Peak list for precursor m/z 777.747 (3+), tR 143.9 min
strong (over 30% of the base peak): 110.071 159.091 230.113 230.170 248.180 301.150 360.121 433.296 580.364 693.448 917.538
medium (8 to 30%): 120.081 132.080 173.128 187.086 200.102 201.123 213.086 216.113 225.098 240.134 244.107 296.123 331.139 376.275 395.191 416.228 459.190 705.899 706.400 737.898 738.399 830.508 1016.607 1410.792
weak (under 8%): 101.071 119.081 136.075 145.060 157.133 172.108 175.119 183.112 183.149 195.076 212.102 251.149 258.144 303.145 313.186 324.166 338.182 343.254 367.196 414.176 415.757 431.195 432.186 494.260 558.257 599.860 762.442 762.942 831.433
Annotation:
m/z 159.09: imm(W)
m/z 580.36: y3
m/z 230.17: cleaved tag
m/z 433.30: y2
m/z 693.45: y4
m/z 917.54: y6
m/z 301.15: internal TQA
m/z 230.11: internal TQ
m/z 360.12: internal PDM[Oxidation]
m/z 110.07: imm(H)
m/z 376.28: y1
m/z 830.51: y5
m/z 216.11: internal GW-CO
m/z 706.40: y11-CH4SO²⁺ 13C
m/z 705.90: y11-CH4SO²⁺
m/z 240.13: b3-H2O
m/z 459.19: internal PDM[Oxidation]V
m/z 120.08: imm(F)
m/z 244.11: internal GW
m/z 1016.61: y7
m/z 213.09: internal PD
m/z 737.90: y11²⁺
m/z 738.40: y11²⁺ 13C
m/z 201.12: b2
m/z 331.14: internal SGW
m/z 225.10: internal SH
m/z 173.13: a2
m/z 200.10: internal QA
m/z 1410.79: y11-CH4SO
m/z 183.11: b2-H2O
m/z 338.18: internal SHL
m/z 313.19: internal QAL
m/z 101.07: imm(Q)
m/z 212.10: internal TQ-H2O
m/z 251.15: internal HL
m/z 558.26: internal PDM[Oxidation]VV
m/z 415.76: y5²⁺
m/z 258.14: b3
m/z 432.19: internal SGWT
m/z 172.11: internal QA-CO
m/z 324.17: internal VSH
m/z 145.06: internal SG
Proposed sequence: ISGWTQALPDM[Oxidation]VVSHLFGK[TMT6plex] (80%) / ISGWTQALP[Oxidation]DMVVSHLFGK[TMT6plex] (15%)
The peaks do not settle the modification site.
Protein's organism: Mus musculus
Precursor neutral mass: 2330.219 Da

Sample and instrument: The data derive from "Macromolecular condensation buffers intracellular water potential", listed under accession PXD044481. The sample originates from Mus musculus. Primary mouse lung fibroblasts were adapted for two weeks to different temperatures and medium osmolarities to study proteome and phosphoproteome adaptation to changes in water potential. Ten samples (five conditions in duplicate) were TMT-labelled, pooled and fractionated. Conditions of this sample: material: primary lung fibroblasts; tmt channels: control, hypoosmotic, hyperosmotic, low temperature, high temperature (duplicates) mixed in one run. Protein cleavage by trypsin. The instrument in this experiment was Q Exactive; ions were fragmented by HCD.